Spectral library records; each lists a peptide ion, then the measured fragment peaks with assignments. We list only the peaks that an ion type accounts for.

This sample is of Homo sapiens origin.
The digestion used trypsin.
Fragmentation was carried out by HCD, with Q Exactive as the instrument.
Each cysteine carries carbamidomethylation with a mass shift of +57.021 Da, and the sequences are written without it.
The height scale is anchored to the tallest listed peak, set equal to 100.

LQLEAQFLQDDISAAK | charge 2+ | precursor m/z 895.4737
129.103[5] [y1-18]; 130.087[3] [y1-17]; 147.113[7] [y1];
200.104[8] [internal-AQ]; 201.088[4] [internal-EA]; 201.124[19] [y2-17];
214.156[10] [a2]; 215.140[7] [internal-LE-28]; 218.151[11] [y2];
225.124[24] [b2-17]; 229.119[13] [internal-DI]; 242.151[100] [b2];
243.135[15] [internal-LE]; 261.161[3] [internal-FL]; 289.188[8] [y3];
311.137[6] [internal-EAQ-18]; 314.172[10] [internal-LEA]; 329.146[5] [internal-EAQ];
347.173[5] [internal-AQF]; 353.182[6] [internal-QLE-18]; 355.235[21] [b3];
359.121[6] [internal-QDD]; 371.194[9] [internal-QLE]; 376.220[31] [y4];
389.220[6] [internal-QFL]; 442.231[11] [internal-QLEA]; 456.280[3] [a4];
467.255[3] [b4-17]; 472.203[6] [internal-LQDD]; 484.279[8] [b4];
489.305[17] [y5]; 555.319[6] [b5]; 604.333[15] [y6];
719.358[18] [y7]; 829.406[3] [y8-18]; 847.418[22] [y8];
960.503[34] [y9]; 1090.539[7] [y10-17]; 1107.573[35] [y10];
1217.625[3] [y11-18]; 1218.609[13] [y11-17]; 1235.628[13] [y11];
1289.644[3] [y12-17]; 1306.670[28] [y12]; 1417.707[3] [y13-18];
1418.690[3] [y13-17]; 1435.709[17] [y13]; 1531.776[10] [y14-17];
1548.796[20] [y14]
P(correct): 0.99